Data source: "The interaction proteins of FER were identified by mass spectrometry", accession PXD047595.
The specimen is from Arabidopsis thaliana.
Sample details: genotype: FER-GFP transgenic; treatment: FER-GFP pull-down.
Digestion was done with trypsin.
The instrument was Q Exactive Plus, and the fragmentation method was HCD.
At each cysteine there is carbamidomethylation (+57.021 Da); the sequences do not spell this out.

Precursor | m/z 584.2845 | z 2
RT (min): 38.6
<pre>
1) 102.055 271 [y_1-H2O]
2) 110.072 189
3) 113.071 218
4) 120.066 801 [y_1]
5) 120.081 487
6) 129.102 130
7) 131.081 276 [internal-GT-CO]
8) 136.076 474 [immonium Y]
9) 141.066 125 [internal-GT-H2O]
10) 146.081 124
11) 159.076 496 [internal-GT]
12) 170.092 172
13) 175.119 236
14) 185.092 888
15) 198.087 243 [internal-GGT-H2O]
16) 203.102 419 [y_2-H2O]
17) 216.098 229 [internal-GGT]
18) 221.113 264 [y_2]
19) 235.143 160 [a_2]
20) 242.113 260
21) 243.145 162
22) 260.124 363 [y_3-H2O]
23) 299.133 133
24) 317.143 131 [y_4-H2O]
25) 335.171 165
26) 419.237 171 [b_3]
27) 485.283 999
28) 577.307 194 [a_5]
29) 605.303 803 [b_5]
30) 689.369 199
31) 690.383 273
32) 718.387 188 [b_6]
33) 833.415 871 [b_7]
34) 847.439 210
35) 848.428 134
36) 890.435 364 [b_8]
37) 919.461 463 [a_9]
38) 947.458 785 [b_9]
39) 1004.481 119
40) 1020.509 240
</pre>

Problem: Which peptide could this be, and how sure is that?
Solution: VYRGEIDGGTT (prob. 99%)

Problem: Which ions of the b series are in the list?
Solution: b3, b5, b6, b7, b8 and b9.